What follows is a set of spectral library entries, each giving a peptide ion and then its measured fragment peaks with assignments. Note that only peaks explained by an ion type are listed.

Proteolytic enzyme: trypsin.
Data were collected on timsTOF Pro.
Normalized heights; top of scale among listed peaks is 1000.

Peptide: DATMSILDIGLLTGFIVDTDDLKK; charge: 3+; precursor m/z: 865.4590
• 270.105   441 = b3-H2O
• 288.119   527 = b3
• 401.148   98 = b4-H2O
• 467.248   138 = y8 2+
• 488.181   416 = b5-H2O
• 506.191   277 = b5
• 601.264   102 = b6-H2O
• 618.340   116 = y5
• 732.354   128 = b7
• 816.405   101 = y7-H2O
• 834.418   745 = y7
• 932.018   212 = y17 2+
• 933.482   956 = y8
• 988.552   384 = y18 2+
• 1193.649   150 = y10
• 1250.660   589 = y11
• 1351.705   811 = y12
• 1634.907   537 = y15
• 1747.986   199 = y16
• 2089.158   651 = y19
• 2176.206   1000 = y20
• 2408.278   166 = y22
Confidence: 99%

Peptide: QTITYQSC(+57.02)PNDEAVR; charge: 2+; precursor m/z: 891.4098
• 325.186   248 = b3-H2O
• 343.195   83 = b3
• 393.173   49 = int(TYQ)
• 427.216   112 = b4-NH3
• 444.243   54 = b4
• 480.710   35 = y8 2+
• 571.287   108 = y5-H2O
• 572.265   124 = y5-NH3
• 589.296   75 = y5
• 607.310   102 = b5
• 703.332   45 = y6
• 735.364   180 = b6
• 800.386   1000 = y7
• 804.383   36 = b7-H2O
• 805.377   42 = b7-NH3
• 960.415   388 = y8
• 1047.447   728 = y9
• 1175.509   562 = y10
• 1338.580   125 = y11
• 1339.584   135 = y11 iso1
• 1439.632   296 = y12
• 1781.814   669 = prec
Confidence: 99%